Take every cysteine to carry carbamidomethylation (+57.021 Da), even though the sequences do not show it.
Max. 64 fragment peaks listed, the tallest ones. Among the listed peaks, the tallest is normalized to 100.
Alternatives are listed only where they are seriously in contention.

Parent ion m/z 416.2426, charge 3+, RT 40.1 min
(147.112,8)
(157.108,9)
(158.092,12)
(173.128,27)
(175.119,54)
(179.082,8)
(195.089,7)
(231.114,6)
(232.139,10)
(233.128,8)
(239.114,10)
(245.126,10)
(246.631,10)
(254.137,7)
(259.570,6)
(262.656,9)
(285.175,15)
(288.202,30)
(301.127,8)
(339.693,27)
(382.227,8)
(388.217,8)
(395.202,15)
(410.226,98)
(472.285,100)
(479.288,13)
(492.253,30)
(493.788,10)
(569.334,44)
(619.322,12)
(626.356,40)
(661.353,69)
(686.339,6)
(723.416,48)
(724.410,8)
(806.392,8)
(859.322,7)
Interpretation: RRGGPPGPPISR
Probability: 99%
Protein: Eukaryotic translation initiation factor 4 gamma 1 (EIF4G1, Q04637); Residues: 1031-1042; Measured neutral mass: 1245.706 Da
Ions assigned: b2(2+) (157.11) | y1-17 (158.09) | y1 (175.12) | y2-17 (245.13) | b5(2+) (262.66) | y5(2+) (285.18) | b7(2+) (339.69) | b8(2+) (388.22) | b4-17 (410.23) | y4 (472.29) | y5 (569.33) | y6 (626.36) | b7-17 (661.35) | y7 (723.42)

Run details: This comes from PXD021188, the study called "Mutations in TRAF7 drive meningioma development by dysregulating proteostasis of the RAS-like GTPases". Organism: Homo sapiens. Experimental condition: material: primary meningeal cells; extract: tryptic digest, total proteome. enzyme=trypsin. Data were collected on Q Exactive HF.